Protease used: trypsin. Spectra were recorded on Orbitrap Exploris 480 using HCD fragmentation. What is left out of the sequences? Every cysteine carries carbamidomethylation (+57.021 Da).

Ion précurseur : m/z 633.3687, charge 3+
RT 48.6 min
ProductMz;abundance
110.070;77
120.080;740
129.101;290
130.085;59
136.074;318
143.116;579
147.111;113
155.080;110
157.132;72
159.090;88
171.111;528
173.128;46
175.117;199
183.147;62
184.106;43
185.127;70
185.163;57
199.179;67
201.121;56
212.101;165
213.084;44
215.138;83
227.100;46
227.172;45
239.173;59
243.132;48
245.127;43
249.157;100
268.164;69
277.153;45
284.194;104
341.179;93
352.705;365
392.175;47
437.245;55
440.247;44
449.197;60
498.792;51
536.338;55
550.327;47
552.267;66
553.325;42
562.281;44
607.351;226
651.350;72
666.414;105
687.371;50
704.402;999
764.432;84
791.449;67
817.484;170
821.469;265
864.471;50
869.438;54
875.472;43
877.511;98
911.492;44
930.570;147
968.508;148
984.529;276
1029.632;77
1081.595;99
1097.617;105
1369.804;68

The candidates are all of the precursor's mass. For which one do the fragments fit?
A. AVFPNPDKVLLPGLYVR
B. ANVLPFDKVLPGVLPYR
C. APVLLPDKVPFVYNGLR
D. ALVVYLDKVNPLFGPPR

It is A, AVFPNPDKVLLPGLYVR. Ion matches (b and y): 14 for A, 4 for B, 2 for C and 4 for D.

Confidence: confident
Ion assignments: 704.402 [y6] | 120.080 [Imm-F] | 143.116 [a2] | 171.111 [b2] | 352.705 [y6^2] | 136.074 [Imm-Y] | 607.351 [y5] | 175.117 [y1] | 817.484 [y7] | 212.101 [int(PN)] | 968.508 [b9] | 930.570 [y8] | 155.080 [int(PG)] | 666.414 [int(PDKVLL)] | 249.157 [int(LY-28)] | 1081.595 [b10] | 341.179 [int(PDK)] | 1029.632 [y9] | 268.164 [int(LPG)] | 1369.804 [y12] | 199.179 [int(LL-28)] | 552.267 [int(PNPDK)] | 437.245 [y3] | 869.438 [b8] | 687.371 [y6-17] | 550.327 [y4] | 227.172 [int(LL)] | 277.153 [int(LY)] | 213.084 [int(PD)] | 440.247 [int(PDKV)] | 184.106 [int(PN-28)] | 245.127 [int(FP)] | 553.325 [int(PDKVL)]